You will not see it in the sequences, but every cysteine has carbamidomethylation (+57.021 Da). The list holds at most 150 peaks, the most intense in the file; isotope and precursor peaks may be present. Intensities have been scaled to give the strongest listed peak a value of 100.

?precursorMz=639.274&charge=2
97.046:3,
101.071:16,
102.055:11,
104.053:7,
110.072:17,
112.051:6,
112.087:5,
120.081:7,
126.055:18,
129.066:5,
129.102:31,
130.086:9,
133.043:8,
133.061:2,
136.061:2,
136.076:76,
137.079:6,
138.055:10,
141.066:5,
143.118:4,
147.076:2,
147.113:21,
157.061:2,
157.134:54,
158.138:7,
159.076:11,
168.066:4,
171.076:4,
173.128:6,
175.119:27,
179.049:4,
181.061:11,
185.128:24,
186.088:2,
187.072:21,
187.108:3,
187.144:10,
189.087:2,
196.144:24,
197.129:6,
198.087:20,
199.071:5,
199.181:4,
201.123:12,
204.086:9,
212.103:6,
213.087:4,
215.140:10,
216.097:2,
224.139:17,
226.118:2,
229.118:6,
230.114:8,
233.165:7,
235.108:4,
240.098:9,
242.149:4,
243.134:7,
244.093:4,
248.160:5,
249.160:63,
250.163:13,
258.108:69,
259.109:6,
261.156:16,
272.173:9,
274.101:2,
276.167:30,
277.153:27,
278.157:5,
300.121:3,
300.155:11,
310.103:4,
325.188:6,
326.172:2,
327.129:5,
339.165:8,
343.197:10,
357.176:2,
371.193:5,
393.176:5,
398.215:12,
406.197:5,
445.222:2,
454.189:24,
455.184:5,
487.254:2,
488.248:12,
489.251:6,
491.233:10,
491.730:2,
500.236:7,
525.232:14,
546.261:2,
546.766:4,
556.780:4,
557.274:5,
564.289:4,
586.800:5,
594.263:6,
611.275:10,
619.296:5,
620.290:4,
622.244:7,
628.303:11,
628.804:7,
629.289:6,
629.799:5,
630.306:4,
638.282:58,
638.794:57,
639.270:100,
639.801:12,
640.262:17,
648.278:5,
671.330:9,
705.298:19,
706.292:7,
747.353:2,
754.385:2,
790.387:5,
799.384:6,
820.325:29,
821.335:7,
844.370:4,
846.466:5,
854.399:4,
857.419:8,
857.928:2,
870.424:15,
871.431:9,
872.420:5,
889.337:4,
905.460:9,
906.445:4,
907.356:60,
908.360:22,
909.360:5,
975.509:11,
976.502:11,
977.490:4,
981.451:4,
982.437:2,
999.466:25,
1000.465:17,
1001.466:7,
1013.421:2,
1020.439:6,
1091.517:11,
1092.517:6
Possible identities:
#1 ADALSN(deam)GCPDTR	99%
Modified residues: deamidation on N6 | Matched intensity: 23% | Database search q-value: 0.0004 | From protein: IAD-1alpha dynein heavy chain (GL50803_00100906, A8BUK9)
Marked peaks: 175.119: y1, 276.167: y2, 488.248: y4, 648.278: y5, 705.298: y6, 820.325: y7, 907.356: y8, 1020.439: y9, 187.072: b2, 258.108: b3, 371.193: b4, 240.098: b3-18, 159.076: a2, 230.114: a3, 343.197: a4, 300.155: internal DAL, 112.087: imm(R-17), 133.043: imm(C(cam)), 259.109: b3 M+1, 489.251: y4 M+1, 821.335: y7 M+1, 908.360: y8 M+1, 909.360: y8 M+2

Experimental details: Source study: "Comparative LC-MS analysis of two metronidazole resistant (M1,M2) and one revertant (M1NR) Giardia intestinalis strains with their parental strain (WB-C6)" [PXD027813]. The sample was taken from Giardia lamblia ATCC 50803. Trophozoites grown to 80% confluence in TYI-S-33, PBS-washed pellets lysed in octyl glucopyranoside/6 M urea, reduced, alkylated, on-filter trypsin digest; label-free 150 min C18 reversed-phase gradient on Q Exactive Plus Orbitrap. The digest was prepared with trypsin. The instrument in this experiment was Q Exactive Plus; ions were fragmented by HCD.